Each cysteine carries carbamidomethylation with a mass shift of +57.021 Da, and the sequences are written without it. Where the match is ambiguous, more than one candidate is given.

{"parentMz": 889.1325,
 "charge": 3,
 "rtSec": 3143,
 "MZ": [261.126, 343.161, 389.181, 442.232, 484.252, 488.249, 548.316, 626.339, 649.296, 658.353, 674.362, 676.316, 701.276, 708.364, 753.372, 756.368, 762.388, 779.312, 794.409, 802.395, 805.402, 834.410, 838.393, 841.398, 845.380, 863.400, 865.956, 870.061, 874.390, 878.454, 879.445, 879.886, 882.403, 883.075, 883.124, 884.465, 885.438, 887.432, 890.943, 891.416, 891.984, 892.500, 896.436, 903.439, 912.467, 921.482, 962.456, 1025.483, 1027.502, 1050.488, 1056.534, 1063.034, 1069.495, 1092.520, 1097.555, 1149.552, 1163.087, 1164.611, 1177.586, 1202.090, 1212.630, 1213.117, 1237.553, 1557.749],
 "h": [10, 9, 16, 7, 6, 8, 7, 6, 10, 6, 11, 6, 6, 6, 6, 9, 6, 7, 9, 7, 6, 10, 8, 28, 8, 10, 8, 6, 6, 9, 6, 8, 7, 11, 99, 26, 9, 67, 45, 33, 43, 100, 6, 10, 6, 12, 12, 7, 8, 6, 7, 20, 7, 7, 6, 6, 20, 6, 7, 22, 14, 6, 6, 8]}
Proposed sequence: QLVSLAQTGHEISHEVLISDVDFK
Reliability: toss-up
Measured neutral mass: 2664.376 Da
Ion assignments: 674.36 [b13-NH3++], 805.40 [y7-H2O], 883.12 [parent-H2O+++], 884.47 [y15++], 1027.50 [y18++], 1063.03 [y19++], 1163.09 [y21++], 1164.61 [b11], 1177.59 [b22-H2O++], 1212.63 [y22++]

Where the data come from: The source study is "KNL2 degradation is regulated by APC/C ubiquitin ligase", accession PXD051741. The sample analysed here came from Arabidopsis thaliana. The peptides result from digestion with trypsin. Mass spectrometer used: maXis.